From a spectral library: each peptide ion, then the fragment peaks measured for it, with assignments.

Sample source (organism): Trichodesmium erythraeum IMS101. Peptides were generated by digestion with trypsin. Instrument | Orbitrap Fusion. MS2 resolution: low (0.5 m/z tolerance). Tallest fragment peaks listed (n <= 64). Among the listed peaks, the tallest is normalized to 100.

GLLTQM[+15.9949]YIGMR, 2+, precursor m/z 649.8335
129.06 26
136.05 34 immonium Y
143.12 31 a2
173.01 20
175.03 36 y1
176.00 20
200.12 37
201.13 26
213.12 28
230.15 23
233.10 27
235.08 20
311.00 21
326.25 21
363.13 64 y3
370.10 30
377.10 28
379.19 21
388.24 27
413.09 22
449.31 24
450.70 24
451.11 26
458.15 23 y4-H2O
460.09 21
460.70 30
469.11 22
476.10 34 y4
501.67 34
511.24 45
516.08 23
529.17 23
535.10 30
559.31 20
573.22 20
603.17 33
629.39 22
632.38 24
639.24 62 y5
693.35 22
701.52 54
719.19 20
722.32 44
723.20 43
730.31 20
733.18 26
738.43 20
776.32 21
783.33 22
786.31 36 y6
787.31 41
804.29 34
805.41 36
817.17 23
833.29 31
850.34 29
851.31 22
914.39 32 y7
951.34 100
974.44 54
1015.38 34 y8
1016.34 31
1064.45 44
1087.33 30
Reliability: 99%